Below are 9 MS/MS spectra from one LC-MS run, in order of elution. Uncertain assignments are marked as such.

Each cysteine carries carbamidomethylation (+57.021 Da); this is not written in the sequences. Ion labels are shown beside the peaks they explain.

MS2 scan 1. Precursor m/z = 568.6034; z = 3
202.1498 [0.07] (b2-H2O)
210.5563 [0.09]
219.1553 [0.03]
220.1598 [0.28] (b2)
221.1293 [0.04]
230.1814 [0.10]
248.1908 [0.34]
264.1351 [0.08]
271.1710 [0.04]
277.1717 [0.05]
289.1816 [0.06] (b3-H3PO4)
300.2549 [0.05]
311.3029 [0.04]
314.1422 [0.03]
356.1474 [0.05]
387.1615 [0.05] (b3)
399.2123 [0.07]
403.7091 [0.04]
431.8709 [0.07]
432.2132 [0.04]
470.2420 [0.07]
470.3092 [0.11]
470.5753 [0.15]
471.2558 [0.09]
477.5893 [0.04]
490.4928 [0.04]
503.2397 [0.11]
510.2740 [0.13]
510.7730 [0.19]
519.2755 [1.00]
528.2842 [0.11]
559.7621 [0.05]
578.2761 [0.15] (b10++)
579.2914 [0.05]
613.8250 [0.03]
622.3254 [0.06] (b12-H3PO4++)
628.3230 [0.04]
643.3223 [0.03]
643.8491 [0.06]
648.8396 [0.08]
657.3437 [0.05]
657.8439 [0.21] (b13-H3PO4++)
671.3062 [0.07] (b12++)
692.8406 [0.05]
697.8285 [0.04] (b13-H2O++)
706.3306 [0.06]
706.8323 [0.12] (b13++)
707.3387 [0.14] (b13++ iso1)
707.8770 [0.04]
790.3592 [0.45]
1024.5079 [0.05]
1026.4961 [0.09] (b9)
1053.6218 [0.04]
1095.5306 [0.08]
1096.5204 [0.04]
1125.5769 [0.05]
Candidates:
1. SK[Label:2H(4)]S[Phospho]PPK[Label:2H(4)]SPEEEGAVSS | 45%
2. SK[Label:2H(4)]SPPK[Label:2H(4)]S[Phospho]PEEEGAVSS | 10%
These differ only in where the modification sits.

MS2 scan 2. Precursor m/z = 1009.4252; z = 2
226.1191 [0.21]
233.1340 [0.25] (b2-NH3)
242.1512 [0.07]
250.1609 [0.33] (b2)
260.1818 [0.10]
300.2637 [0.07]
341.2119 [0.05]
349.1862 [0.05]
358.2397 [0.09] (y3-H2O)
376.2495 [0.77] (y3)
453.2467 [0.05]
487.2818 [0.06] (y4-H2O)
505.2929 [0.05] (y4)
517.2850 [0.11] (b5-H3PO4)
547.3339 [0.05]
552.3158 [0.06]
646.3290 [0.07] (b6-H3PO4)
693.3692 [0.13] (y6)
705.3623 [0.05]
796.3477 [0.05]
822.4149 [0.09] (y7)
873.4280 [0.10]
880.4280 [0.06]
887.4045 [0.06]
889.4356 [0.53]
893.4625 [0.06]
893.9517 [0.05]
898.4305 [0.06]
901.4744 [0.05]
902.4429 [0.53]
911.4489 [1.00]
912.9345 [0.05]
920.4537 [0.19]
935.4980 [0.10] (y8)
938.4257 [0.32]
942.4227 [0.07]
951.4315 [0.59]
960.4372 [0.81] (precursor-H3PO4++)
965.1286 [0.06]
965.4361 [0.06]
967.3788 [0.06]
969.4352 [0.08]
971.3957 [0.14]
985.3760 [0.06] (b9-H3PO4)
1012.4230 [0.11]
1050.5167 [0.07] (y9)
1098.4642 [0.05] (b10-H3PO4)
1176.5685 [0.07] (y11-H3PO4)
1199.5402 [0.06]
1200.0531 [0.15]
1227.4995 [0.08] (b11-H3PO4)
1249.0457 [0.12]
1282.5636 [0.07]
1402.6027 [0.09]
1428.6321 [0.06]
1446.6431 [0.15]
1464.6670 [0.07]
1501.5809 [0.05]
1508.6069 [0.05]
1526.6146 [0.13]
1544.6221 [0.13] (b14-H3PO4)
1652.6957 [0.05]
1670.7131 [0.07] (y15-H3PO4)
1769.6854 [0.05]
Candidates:
1. SR[Label:13C(6)]PTS[Phospho]EGS[Phospho]DIESTEPQK[Label:2H(4)] | 75%
2. SR[Label:13C(6)]PT[Phospho]SEGS[Phospho]DIESTEPQK[Label:2H(4)] | 25%
These differ only in where the modification sits.

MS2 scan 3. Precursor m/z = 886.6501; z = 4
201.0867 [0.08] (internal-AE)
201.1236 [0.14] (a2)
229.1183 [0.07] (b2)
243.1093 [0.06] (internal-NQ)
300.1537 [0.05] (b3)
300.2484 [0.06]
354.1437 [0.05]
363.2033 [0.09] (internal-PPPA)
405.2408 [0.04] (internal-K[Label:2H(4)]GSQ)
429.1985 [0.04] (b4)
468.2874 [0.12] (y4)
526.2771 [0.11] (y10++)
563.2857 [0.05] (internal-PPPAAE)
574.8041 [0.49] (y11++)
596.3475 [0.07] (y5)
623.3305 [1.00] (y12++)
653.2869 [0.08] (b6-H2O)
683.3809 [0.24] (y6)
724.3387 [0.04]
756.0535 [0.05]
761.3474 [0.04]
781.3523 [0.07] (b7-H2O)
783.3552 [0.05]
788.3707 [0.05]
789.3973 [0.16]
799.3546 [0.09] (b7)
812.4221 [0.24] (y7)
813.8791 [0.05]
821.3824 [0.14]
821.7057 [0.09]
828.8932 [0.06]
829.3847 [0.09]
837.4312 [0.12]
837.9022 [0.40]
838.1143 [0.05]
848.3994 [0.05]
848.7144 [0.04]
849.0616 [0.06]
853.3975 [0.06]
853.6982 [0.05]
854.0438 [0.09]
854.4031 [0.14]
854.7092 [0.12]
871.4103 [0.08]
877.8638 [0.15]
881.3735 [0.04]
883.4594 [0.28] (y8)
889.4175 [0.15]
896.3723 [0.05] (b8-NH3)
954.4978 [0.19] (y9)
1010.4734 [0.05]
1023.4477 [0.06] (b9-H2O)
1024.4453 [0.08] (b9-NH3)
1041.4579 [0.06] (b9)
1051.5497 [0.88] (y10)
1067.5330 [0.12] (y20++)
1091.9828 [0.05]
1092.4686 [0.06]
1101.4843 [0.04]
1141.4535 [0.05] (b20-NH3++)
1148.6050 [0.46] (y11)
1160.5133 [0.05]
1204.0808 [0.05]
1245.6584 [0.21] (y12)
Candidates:
1. EVAENQQNQSS[Phospho]DPEEEK[Label:2H(4)]GSQPPPAAESQSSLR[Label:13C(6)] | 50%
2. EVAENQQNQS[Phospho]SDPEEEK[Label:2H(4)]GSQPPPAAESQSSLR[Label:13C(6)] | 35%
These differ only in where the modification sits.

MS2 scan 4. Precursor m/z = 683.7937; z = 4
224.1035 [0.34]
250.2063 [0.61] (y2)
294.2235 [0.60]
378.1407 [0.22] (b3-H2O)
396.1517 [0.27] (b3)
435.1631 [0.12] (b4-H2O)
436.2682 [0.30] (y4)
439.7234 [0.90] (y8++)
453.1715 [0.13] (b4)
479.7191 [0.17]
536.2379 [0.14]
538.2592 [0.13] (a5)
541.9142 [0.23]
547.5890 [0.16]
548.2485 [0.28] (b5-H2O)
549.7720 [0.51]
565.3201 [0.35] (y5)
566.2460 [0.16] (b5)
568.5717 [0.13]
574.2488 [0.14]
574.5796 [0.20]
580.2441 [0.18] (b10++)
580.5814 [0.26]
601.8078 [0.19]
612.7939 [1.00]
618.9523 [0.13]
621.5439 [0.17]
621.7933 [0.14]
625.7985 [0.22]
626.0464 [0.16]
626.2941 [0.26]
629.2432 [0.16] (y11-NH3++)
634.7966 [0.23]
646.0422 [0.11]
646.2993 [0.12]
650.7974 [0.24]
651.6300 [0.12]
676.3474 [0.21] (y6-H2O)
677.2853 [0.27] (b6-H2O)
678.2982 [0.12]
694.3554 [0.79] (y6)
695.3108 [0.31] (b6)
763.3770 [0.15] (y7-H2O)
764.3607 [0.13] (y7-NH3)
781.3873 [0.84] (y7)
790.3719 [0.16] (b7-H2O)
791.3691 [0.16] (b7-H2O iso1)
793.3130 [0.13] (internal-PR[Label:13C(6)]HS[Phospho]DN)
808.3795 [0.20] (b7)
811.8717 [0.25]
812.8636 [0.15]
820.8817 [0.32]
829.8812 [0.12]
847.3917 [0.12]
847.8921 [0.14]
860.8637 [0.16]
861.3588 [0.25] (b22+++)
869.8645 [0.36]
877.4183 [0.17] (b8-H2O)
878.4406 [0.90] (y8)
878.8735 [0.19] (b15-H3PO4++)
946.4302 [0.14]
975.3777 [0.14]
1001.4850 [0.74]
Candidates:
1. EEHGIELSS[Phospho]PR[Label:13C(6)]HS[Phospho]DNPSEEGEVK[Label:2H(4)] | 50%
2. EEHGIELS[Phospho]S[Phospho]PR[Label:13C(6)]HSDNPSEEGEVK[Label:2H(4)] | 35%
3. EEHGIELS[Phospho]SPR[Label:13C(6)]HS[Phospho]DNPSEEGEVK[Label:2H(4)] | 15%
These differ only in where the modification sits.

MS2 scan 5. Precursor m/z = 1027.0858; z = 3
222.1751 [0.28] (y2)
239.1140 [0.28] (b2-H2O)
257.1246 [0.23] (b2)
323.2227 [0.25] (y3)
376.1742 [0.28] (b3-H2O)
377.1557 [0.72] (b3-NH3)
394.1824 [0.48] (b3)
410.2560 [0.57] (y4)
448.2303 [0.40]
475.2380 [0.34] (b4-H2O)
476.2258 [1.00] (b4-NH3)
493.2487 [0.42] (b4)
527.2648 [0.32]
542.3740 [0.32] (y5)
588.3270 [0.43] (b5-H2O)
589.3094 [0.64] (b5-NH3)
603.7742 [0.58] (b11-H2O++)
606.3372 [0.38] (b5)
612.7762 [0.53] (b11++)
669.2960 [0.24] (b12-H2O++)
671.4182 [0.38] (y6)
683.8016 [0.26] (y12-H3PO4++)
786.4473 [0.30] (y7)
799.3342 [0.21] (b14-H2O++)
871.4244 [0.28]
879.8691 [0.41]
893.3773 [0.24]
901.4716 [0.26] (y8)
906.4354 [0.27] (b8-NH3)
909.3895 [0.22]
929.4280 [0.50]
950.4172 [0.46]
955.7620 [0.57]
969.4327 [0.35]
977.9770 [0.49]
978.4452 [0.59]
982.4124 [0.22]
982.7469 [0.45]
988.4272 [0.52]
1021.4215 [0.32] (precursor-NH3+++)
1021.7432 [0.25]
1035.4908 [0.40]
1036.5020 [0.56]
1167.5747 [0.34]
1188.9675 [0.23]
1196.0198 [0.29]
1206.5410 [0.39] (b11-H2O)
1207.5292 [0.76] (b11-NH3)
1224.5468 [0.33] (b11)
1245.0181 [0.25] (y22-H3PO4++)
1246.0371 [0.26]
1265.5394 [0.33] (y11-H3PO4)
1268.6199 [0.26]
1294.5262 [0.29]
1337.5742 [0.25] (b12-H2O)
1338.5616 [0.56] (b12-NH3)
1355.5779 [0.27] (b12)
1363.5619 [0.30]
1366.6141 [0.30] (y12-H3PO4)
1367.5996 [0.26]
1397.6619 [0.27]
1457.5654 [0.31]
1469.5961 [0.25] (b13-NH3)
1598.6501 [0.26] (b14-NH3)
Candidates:
1. QQHVISTEEGDMMETNS[Phospho]T[Phospho]DDEK[Label:2H(4)]STAK[Label:2H(4)] | 80%
2. QQHVISTEEGDMMET[Phospho]NS[Phospho]TDDEK[Label:2H(4)]STAK[Label:2H(4)] | 10%
3. QQHVISTEEGDMMET[Phospho]NST[Phospho]DDEK[Label:2H(4)]STAK[Label:2H(4)] | 10%
These differ only in where the modification sits.

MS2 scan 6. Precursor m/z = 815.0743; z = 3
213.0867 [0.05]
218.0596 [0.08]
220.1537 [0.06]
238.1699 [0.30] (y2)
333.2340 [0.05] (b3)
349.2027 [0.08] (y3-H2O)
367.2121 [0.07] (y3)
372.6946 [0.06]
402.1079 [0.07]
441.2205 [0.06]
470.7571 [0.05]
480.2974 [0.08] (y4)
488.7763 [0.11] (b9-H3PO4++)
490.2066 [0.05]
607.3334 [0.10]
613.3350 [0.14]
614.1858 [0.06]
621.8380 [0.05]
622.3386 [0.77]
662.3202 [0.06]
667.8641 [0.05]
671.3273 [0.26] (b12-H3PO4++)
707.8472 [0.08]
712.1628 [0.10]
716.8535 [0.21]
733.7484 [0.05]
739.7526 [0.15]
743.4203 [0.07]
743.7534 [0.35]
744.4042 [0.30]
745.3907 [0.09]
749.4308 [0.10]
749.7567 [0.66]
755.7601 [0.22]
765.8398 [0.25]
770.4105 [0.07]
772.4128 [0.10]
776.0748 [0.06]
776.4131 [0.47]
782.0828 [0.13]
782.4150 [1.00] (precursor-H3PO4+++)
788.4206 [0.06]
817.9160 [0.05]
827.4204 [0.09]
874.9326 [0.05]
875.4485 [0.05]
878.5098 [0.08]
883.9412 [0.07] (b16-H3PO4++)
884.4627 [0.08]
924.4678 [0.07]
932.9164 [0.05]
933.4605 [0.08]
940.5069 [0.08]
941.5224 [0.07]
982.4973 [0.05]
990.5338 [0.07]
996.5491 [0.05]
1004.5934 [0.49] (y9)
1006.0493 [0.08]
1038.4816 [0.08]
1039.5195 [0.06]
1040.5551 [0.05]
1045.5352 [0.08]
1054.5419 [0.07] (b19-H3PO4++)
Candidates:
1. GR[Label:13C(6)]LPNNSS[Phospho]R[Label:13C(6)]PST[Phospho]PTINVLESK[Label:2H(4)] | 30%
2. GR[Label:13C(6)]LPNNS[Phospho]SR[Label:13C(6)]PST[Phospho]PTINVLESK[Label:2H(4)] | 25%
3. GR[Label:13C(6)]LPNNSS[Phospho]R[Label:13C(6)]PS[Phospho]TPTINVLESK[Label:2H(4)] | 15%
4. GR[Label:13C(6)]LPNNS[Phospho]SR[Label:13C(6)]PS[Phospho]TPTINVLESK[Label:2H(4)] | 10%
These differ only in where the modification sits.

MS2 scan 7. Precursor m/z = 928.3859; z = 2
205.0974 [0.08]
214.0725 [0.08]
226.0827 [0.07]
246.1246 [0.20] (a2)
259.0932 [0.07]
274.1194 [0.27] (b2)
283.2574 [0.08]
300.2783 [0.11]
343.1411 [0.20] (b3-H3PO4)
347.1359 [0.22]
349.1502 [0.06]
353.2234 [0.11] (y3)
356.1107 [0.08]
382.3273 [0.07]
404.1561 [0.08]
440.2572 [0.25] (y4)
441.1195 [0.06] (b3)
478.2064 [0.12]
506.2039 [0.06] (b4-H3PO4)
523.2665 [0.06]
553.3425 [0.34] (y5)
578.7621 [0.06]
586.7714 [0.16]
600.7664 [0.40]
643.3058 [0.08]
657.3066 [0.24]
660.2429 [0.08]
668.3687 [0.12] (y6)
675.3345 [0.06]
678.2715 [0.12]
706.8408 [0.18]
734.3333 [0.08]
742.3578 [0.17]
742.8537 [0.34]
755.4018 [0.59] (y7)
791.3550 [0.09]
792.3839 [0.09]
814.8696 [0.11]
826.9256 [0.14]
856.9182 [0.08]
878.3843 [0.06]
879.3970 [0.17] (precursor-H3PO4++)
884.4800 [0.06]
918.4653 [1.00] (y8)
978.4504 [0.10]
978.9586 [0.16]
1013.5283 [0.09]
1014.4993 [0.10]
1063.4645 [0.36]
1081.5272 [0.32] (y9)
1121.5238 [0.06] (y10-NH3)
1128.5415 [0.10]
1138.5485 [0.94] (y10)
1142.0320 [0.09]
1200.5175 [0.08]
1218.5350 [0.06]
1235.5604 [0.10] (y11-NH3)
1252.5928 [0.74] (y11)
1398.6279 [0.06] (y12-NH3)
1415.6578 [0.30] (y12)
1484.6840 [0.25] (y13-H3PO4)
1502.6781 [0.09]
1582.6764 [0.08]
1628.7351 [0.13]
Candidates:
1. SWS[Phospho]YNGYYSDLSTAR[Label:13C(6)] | 98%

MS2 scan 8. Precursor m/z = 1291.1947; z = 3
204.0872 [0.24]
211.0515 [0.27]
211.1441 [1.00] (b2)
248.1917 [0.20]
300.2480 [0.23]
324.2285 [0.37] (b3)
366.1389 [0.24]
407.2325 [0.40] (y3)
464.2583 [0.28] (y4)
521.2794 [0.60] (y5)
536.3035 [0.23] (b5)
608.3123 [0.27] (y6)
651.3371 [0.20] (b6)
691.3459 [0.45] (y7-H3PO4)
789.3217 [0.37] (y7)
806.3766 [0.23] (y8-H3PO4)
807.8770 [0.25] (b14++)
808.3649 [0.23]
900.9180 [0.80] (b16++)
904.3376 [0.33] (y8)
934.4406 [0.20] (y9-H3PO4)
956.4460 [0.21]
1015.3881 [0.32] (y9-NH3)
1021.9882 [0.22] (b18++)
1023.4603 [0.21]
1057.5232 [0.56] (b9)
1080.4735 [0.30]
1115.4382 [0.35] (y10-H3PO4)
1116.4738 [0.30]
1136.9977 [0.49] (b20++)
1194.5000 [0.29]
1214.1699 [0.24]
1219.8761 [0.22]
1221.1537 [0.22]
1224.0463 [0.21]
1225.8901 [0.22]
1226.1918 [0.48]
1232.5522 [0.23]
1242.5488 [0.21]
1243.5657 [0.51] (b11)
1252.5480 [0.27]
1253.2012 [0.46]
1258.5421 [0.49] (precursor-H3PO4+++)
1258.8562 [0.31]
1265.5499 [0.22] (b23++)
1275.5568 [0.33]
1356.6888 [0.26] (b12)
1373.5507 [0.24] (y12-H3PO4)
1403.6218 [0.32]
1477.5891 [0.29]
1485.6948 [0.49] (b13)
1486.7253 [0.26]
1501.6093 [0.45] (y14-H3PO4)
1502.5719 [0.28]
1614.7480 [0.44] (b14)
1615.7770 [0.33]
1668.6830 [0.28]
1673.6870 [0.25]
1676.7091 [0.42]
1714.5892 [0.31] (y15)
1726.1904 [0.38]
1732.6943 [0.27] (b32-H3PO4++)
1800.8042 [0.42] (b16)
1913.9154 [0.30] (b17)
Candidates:
1. LPLPDDR[Label:13C(6)]EDGELEEGELEDDGAEET[Phospho]QDT[Phospho]SGGPER[Label:13C(6)] | 75%
2. LPLPDDR[Label:13C(6)]EDGELEEGELEDDGAEET[Phospho]QDTS[Phospho]GGPER[Label:13C(6)] | 25%
These differ only in where the modification sits.

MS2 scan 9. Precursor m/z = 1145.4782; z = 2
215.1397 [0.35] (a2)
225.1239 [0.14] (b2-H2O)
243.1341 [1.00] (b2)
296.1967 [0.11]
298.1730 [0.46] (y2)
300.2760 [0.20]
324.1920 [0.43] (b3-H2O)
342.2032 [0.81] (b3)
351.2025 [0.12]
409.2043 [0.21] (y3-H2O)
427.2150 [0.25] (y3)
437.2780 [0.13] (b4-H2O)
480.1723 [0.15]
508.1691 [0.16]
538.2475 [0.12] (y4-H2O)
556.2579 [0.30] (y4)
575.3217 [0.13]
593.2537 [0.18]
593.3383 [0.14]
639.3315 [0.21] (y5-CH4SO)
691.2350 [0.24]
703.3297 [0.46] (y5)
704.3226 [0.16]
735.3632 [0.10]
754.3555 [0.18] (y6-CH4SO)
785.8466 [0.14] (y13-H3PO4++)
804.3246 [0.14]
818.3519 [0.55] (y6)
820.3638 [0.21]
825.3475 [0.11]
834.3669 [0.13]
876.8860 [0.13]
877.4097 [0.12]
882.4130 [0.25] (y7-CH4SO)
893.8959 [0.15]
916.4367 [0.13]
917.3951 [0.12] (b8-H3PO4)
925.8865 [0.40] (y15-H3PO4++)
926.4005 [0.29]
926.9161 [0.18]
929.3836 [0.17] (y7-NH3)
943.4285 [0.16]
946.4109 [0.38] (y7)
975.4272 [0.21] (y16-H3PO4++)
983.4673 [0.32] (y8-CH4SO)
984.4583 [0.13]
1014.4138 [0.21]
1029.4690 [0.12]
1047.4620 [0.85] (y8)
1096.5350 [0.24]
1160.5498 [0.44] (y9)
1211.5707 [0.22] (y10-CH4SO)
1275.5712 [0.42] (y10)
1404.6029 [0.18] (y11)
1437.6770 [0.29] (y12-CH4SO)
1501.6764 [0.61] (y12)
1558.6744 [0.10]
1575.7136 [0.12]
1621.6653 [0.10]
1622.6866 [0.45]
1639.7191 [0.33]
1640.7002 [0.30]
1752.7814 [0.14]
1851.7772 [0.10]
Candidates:
1. ELVLS[Phospho]S[Phospho]PEDLTQDFEEM[Oxidation]K[Label:2H(4)] | 99%

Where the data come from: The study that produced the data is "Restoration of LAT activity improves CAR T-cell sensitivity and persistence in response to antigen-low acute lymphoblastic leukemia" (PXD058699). Organism(s): Homo sapiens. Conditions of this sample: strain: Jurkat (CD22BBz CAR clone) co-incubated with NALM6; material: cells; time: 15 min co-incubation; extract: phosphopeptides (TiO2 and Fe-NTA enrichment); fraction: high pH fraction 5. The digesting enzyme was trypsin. Acquisition: HCD on Q Exactive HF-X.